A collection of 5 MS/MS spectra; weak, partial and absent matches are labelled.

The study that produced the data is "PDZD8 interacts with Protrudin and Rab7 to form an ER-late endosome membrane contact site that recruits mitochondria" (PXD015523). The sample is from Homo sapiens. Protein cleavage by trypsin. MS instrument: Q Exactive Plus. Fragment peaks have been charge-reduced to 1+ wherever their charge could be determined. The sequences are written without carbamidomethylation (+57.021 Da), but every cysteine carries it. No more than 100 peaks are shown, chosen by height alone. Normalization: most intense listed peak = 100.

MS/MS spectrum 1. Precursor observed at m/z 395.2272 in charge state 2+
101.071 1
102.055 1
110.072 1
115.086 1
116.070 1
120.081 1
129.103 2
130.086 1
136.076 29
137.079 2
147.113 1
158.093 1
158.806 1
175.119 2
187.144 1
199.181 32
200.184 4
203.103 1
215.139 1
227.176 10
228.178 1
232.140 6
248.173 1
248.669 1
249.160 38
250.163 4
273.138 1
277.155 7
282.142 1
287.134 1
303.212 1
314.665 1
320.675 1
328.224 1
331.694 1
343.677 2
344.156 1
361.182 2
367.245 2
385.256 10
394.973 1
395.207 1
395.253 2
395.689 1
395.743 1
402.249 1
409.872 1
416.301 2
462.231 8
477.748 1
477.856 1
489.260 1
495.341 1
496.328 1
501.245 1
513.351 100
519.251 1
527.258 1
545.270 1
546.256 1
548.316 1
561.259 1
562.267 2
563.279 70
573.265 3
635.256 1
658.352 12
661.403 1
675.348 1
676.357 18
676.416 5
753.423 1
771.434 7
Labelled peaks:
563.279  y5
199.181  a2
676.357  y6
658.352  y6-H2O
227.176  b2
462.231  y4
232.140  y2
200.184  a2 iso1
361.182  y3
175.119  y1
545.270  y5-H2O
215.139  int. LT
273.138  y5-H2O²⁺
228.178  b2 iso1
282.142  y5²⁺
187.144  int. LT-CO
203.103  int. TT
158.093  y1-NH3
328.224  b3
546.256  y5-NH3
344.156  y3-NH3
102.055  imm(E)
Potential peptides:
1. ILTTEGR (98%)
Elemental formula: C33H60N10O12 | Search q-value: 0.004

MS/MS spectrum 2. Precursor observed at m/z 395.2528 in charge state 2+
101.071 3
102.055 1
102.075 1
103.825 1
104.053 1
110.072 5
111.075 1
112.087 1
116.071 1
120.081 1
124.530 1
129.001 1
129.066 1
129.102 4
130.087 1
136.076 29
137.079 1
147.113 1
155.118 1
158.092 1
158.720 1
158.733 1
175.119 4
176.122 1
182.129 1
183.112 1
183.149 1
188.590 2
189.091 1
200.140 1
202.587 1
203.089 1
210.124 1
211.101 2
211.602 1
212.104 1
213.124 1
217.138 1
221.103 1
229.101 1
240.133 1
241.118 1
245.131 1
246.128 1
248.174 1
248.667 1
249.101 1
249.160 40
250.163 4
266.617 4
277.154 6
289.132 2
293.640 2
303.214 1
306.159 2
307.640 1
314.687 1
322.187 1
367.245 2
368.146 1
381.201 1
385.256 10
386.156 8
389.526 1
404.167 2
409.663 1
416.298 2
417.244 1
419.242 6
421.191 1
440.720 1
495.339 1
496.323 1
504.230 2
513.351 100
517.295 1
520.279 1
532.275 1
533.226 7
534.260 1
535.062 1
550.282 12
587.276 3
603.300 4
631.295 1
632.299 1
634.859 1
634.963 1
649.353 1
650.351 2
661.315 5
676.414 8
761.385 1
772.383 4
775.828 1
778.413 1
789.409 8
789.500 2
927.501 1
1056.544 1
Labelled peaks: -
Potential peptides: no peptide assigned

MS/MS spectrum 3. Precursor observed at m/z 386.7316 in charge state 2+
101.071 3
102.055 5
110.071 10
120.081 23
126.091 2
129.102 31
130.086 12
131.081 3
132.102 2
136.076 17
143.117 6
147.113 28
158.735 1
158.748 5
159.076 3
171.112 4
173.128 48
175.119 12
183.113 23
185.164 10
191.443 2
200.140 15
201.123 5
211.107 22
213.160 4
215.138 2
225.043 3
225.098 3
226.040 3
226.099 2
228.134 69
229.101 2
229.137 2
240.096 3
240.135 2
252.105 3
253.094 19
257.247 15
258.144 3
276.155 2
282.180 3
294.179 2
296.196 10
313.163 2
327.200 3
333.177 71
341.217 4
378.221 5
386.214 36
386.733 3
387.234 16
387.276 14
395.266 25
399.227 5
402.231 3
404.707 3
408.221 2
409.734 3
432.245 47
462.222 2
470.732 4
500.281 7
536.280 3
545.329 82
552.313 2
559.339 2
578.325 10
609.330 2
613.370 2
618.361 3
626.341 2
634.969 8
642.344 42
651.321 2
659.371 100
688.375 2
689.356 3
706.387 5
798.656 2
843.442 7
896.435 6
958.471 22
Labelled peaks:
659.371  y6
545.329  y5
333.177  y3
228.134  b2
432.245  y4
642.344  y6-NH3
129.102  y1-H2O
147.113  y1
211.107  b2-NH3
200.140  a2
130.086  y1-NH3
185.164  int. LV-CO
378.221  precursor-NH3²⁺
102.055  imm(E)
341.217  b3
213.160  int. LV
386.733  precursor²⁺
327.200  int. NLV
258.144  y2-H2O
276.155  y2
229.137  b2 iso1
Potential peptides:
1. LNLVGEK (95%)
Elemental formula: C34H61N9O11 | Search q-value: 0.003

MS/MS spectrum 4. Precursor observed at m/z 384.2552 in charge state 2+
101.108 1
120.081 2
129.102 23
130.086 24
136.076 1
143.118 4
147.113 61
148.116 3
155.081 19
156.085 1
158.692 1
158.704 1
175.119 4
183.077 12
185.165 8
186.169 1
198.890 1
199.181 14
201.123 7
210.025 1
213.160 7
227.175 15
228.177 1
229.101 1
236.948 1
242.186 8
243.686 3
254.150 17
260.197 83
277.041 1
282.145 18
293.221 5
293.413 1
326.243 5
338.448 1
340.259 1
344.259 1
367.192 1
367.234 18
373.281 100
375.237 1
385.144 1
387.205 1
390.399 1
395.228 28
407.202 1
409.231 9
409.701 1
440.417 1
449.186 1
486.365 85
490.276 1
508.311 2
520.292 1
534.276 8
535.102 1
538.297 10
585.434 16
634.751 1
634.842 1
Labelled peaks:
373.281  y3
486.365  y4
260.197  y2
147.113  y1
395.228  b4
130.086  y1-NH3
129.102  y1-H2O
367.234  a4
282.145  b3
254.150  a3
227.175  int. LL
199.181  int. LL-CO
242.186  y2-H2O
243.686  y4²⁺
148.116  y1 iso1
508.311  b5
340.259  int. LLL
101.108  imm(K)
228.177  int. LL iso1
Potential peptides:
1. [-17.0265]-QIGLLLK (65%)

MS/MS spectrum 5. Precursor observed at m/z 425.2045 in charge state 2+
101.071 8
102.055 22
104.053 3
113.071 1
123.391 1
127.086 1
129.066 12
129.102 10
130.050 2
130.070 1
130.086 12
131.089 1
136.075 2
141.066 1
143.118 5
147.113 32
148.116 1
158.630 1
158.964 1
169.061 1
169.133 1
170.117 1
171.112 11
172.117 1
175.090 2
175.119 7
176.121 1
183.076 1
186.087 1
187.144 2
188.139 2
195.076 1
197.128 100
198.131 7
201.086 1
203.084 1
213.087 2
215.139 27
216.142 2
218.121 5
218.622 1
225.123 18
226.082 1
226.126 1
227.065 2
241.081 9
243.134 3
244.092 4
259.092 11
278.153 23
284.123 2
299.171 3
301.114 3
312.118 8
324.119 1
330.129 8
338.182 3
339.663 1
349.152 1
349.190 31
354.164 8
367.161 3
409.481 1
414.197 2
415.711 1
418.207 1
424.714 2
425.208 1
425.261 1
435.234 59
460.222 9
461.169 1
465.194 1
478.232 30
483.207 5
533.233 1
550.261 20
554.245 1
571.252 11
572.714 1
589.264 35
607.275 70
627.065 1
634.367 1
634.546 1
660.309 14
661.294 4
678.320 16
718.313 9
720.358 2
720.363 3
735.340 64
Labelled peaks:
607.275  y5
589.264  y5-H2O
147.113  y1
349.190  y3
478.232  y4
215.139  a2
278.153  y2
102.055  a1
225.123  b2-H2O
130.086  y1-NH3
259.092  int. EE
129.102  y1-H2O
460.222  y4-H2O
241.081  int. EE-H2O
330.129  int. EEA
312.118  int. EEA-H2O
354.164  b3-H2O
483.207  b4-H2O
104.053  imm(M)
243.134  b2
720.358  y6
175.090  int. AM-CO
216.142  a2 iso1
554.245  b5-H2O
201.086  int. EA
148.116  y1 iso1
226.126  b2-H2O iso1
183.076  int. EA-H2O
461.169  int. EEAM
203.084  int. AM
131.089  y1-NH3 iso1
Potential peptides:
1. EIEEAMK (98%)
Elemental formula: C35H60N8O14S | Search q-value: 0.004